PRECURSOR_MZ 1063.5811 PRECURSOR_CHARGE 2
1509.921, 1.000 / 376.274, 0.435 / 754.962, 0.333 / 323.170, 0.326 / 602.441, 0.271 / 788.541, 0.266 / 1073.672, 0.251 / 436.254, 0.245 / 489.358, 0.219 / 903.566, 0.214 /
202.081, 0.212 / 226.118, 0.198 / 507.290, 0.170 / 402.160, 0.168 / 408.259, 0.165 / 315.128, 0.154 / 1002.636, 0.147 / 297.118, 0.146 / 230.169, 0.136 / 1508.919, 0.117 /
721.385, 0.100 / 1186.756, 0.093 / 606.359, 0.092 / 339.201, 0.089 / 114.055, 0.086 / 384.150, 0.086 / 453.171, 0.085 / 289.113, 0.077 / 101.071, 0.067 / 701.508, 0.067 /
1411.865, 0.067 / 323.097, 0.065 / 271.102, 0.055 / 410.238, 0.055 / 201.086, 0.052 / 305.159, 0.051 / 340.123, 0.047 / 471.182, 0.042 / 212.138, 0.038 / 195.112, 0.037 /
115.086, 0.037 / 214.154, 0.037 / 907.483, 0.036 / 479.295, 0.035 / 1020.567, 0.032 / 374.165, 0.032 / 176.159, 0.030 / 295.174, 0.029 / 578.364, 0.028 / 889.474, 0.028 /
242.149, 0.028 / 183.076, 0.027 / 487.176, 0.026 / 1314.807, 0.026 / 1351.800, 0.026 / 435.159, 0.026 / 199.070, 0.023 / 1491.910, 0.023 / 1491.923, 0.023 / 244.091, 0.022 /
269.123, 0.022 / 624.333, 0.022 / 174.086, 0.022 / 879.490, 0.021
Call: (ac)-ASNSSEPPQIAVDSVLLK(tmt), probability 99%
PTMs: acetylation on the N-terminus and a TMT 6/10/11-plex tag on K18 | Molecular formula: C90[13C]4H157N22[15N]O32 | Theoretical neutral mass: 2125.1470 Da | Intensity explained: 72% | Cleavages seen: 16 of 17 | Order not shown by the fragments: S5-E6
Peak assignments: 376.274 [y1 +K(tmt)] | 489.358 [y2 +L] | 602.441 [y3 +L] | 701.508 [y4 +V] | 788.541 [y5 +S] | 903.566 [y6 +D] | 1002.636 [y7 +V] | 1073.672 [y8 +A] | 1186.756 [y9 +I] | 1314.807 [y10 +Q] | 1411.865 [y11 +P] | 1508.919 [y12 +P] | 754.962 [y12++] | 114.055 [b1 +(ac)-A] | 201.086 [b2 +S] | 315.128 [b3 +N] | 402.160 [b4 +S] | 183.076 [b2-H2O] | 297.118 [b3-H2O] | 384.150 [b4-H2O] | 471.182 [b5-H2O] | 374.165 [a4] | 174.086 [SN-CO internal] | 195.112 [PP internal] | 202.081 [SN internal] | 214.154 [QI-CO internal] | 226.118 [PQ internal] | 242.149 [QI internal] | 271.102 [SNS-H2O internal] | 289.113 [SNS internal] | 323.170 [PPQ internal] | 339.201 [PQI internal] | 410.238 [PQIA internal] | 436.254 [PPQI internal] | 507.290 [PPQIA internal] | 606.359 [PPQIAV internal] | 624.333 [PQIAVD internal] | 101.071 [imm(Q)] | 230.169 [tag ion]

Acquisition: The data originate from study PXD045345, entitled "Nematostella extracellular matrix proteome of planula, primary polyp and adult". The biological material was derived from Nematostella vectensis. Digestion enzyme: trypsin. MS used: Q Exactive.